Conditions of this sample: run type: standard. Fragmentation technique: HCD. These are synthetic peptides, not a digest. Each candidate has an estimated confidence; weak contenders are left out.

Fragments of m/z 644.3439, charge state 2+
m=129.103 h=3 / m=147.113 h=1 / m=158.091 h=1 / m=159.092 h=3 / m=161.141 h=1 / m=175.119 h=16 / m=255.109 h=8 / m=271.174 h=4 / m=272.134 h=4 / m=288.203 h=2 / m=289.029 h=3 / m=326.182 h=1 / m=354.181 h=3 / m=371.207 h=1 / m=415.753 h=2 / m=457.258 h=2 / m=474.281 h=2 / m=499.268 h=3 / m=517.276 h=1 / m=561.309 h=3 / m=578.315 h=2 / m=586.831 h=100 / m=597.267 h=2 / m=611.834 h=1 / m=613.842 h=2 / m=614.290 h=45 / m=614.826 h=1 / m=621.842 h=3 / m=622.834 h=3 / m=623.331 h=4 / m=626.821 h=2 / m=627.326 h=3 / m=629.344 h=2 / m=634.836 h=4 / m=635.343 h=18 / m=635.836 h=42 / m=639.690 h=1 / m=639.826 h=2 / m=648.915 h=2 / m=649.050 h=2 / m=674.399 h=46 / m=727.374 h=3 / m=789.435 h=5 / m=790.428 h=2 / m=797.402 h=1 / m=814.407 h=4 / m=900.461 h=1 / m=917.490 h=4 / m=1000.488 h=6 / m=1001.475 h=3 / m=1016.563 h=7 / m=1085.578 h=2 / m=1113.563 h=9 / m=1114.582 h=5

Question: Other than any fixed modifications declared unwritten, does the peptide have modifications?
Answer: The answer is no.

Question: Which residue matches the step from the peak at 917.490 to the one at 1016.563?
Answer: Here the gap is 99.073, a match for valine (V) with its residue mass of 99.068.

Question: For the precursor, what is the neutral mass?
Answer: First m/z − 1.00728, then × 2: 1286.673 Da.

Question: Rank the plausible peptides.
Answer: DRVQDLSWLR (high, 99%)

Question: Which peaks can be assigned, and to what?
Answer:
ion	m/z
y1-NH3	158.091
imm W	159.092
y1	175.119
b2-NH3	255.109
y2-NH3	271.174
b2	272.134
y2	288.203
b3-NH3	354.181
b3	371.207
y3-NH3	457.258
y3	474.281
b4	499.268
y4	561.309
y9-NH3++	578.315
y9++	586.831
b5-NH3	597.267
b5	614.290
p-H2O++	635.343
p-NH3++	635.836
y5	674.399
b6	727.374
y6	789.435
b7	814.407
y7-NH3	900.461
y7	917.490
b8	1000.488
y8	1016.563
a9	1085.578
b9	1113.563